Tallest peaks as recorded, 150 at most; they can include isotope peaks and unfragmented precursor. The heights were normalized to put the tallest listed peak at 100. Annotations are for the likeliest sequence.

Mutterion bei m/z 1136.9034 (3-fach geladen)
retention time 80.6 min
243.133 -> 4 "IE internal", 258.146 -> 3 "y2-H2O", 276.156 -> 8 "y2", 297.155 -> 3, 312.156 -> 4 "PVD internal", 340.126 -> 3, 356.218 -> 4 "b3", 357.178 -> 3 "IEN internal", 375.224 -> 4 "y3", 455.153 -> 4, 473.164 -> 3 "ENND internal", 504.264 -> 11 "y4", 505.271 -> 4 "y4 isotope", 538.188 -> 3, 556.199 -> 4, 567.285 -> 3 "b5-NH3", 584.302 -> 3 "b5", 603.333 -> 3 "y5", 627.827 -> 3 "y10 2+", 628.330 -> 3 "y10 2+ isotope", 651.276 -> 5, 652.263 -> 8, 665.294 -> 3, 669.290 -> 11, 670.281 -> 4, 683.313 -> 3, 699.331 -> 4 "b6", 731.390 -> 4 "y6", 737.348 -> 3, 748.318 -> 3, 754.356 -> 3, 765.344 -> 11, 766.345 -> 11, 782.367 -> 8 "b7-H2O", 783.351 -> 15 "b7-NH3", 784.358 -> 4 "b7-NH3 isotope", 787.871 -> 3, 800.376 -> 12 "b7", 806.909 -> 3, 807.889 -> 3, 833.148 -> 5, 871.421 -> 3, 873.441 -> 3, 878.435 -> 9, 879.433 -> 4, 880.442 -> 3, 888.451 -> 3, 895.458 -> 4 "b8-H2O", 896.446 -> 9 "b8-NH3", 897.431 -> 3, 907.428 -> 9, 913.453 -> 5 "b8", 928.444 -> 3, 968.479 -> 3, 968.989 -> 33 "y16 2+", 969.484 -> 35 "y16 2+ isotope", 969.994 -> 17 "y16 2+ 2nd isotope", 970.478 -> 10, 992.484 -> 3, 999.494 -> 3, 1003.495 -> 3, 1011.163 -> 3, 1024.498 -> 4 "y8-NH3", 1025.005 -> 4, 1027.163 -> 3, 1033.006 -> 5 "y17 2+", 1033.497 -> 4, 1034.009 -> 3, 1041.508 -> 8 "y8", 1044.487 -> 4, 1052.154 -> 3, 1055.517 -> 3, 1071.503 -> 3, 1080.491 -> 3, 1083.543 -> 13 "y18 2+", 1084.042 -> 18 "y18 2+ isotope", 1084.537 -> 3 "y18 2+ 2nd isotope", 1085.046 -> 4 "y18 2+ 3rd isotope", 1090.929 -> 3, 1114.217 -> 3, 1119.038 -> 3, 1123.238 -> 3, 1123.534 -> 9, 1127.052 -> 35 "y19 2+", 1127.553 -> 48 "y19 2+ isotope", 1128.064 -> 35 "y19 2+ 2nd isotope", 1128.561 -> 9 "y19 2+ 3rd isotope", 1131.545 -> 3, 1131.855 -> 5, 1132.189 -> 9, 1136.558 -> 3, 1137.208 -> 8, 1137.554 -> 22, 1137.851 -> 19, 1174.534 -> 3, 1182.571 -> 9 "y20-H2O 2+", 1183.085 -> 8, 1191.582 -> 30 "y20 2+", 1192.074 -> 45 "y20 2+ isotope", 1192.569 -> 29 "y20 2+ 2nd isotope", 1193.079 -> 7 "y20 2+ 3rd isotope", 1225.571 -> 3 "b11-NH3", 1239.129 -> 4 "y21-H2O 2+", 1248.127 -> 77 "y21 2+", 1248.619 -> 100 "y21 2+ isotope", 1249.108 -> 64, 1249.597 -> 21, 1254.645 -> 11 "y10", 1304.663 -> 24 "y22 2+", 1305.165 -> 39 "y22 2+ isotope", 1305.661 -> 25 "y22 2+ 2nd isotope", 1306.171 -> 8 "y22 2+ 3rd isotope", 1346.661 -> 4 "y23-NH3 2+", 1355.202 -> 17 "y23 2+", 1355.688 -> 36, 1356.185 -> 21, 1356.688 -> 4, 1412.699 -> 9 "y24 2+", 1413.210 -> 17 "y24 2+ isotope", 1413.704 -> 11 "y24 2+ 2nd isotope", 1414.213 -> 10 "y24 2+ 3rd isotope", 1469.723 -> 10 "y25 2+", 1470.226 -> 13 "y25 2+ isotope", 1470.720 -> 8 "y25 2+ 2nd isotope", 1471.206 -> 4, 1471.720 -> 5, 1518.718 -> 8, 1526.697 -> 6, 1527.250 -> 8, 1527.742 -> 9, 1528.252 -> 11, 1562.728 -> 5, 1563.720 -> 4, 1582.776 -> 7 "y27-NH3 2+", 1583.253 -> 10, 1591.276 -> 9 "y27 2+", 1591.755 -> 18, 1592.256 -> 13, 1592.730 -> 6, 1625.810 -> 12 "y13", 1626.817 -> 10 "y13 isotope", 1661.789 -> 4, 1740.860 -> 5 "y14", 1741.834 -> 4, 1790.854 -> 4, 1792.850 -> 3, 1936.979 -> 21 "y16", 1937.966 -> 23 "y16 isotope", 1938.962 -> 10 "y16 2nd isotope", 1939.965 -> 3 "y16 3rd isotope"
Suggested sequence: LIENNDTILESTQPVDELEGRYFQVEVEK as its M+1 isotope - 90%
Chemical formula: C149H235N37O54 | Source protein: Serine protease FAM111A (FAM111A, Q96PZ2) | Protein positions: 242-270 | Observed mass: 3407.688 Da (M+1 peak)

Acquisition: This sample is of Homo sapiens origin. Sample conditions: strain: U2OS; treatment: hydroxyurea; time: 2 h; extract: His10-SUMO-2 conjugate purification (denaturing). The proteins had been digested by trypsin. The fragments were produced by HCD.